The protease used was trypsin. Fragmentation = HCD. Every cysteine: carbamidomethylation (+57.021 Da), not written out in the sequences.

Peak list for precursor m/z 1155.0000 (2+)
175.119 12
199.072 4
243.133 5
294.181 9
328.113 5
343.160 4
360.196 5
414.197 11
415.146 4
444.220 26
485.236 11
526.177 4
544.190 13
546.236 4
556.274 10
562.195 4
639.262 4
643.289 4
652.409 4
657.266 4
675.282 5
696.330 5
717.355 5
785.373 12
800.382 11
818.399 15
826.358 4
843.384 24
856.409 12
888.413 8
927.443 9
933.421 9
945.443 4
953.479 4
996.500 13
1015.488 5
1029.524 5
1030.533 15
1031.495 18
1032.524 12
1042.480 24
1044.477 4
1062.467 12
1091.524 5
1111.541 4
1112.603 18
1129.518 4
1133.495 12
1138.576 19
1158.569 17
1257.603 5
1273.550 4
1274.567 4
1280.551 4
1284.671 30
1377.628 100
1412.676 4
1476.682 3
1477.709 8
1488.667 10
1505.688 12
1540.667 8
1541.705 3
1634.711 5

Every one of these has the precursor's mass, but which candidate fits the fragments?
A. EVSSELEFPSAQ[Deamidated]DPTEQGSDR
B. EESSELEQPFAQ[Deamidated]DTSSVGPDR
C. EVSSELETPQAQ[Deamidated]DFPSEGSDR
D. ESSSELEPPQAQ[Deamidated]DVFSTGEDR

Result: B, EESSELEQPFAQ[Deamidated]DTSSVGPDR. Matched b and y ions per candidate: 1 for A, 12 for B, 1 for C and 1 for D.

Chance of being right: 99%
Identified fragments:
y1	175.119
int EL	243.133
b3-H2O	328.113
b4-H2O	415.146
y4	444.220
b5-H2O	544.190
b5	562.195
b6-H2O	657.266
b6	675.282
y7	717.355
y8-H2O	800.382
y8	818.399
y9	933.421
y10	1062.467
y11	1133.495
y13	1377.628
y14-NH3	1488.667
y14	1505.688
y15	1634.711